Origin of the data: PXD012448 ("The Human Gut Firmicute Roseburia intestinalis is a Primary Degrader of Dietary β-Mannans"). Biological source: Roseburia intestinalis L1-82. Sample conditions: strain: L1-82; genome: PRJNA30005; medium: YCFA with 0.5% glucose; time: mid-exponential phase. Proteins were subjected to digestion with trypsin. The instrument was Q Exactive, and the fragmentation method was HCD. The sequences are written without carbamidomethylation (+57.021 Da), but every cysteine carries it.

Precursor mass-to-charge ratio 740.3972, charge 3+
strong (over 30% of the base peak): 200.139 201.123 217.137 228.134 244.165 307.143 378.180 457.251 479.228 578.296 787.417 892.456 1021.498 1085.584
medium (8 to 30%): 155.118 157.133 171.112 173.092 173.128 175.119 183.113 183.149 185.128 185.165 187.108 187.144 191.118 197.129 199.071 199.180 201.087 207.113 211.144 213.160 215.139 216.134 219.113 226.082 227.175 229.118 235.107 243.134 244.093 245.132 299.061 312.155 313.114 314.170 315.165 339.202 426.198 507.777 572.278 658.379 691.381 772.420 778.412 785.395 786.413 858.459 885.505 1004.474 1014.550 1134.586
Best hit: NISKDTLLEAIENSLVTACK, probability 99%
Elemental formula: C94H163N25O34S; Precursor mass error: +8.2 ppm; Intensity explained: 68%; Cleavages seen: 14 of 19; From protein: Transcription termination/antitermination protein NusA (nusA, C7GDL0); Position in protein: 36-55; Protein's organism: Roseburia intestinalis
Annotated peaks:
mz,ion
307.143,y2
378.180,y3
479.228,y4
578.296,y5
691.381,y6
778.412,y7
892.456,y8
1021.498,y9
1134.586,y10
228.134,b2
315.165,b3
772.420,b7
885.505,b8
1014.550,b9
507.777,b9(2+)
1085.584,b10
1004.474,y9-NH3
200.139,a2
157.133,AI-CO internal
173.092,TA internal
173.128,IS-CO internal
183.113,IS-H2O internal
185.128,AI internal
185.165,LV-CO internal
187.144,TL-CO internal
197.129,TL-H2O internal
199.180,LL-CO internal
201.087,EA internal
201.123,IS internal
213.160,LV internal
215.139,TL internal
216.134,SK internal
226.082,EN-H2O internal
227.175,LL internal
243.134,LE internal
244.093,EN internal
314.170,LEA internal